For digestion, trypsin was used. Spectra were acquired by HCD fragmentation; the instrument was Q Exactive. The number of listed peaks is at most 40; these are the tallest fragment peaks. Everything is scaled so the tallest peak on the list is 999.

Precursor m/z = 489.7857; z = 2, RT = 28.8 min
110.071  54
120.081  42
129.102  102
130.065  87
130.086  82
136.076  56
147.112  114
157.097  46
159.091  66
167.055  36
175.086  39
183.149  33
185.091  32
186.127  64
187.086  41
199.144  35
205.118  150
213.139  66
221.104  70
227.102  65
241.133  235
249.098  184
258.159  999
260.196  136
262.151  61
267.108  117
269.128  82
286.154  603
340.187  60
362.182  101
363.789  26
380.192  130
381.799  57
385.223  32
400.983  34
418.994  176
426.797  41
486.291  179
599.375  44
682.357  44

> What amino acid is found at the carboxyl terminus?
Lysine, written K.

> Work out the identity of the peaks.
147.112 y1 | 260.196 y2 | 486.291 y4 | 599.375 y5 | 267.108 b2 | 380.192 b3 | 129.102 y1-H2O | 130.086 y1-NH3 | 249.098 b2-H2O | 362.182 b3-H2O | 340.187 int IPE | 110.071 immonium H

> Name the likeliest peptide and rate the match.
EHLIPELK
How sure: 99%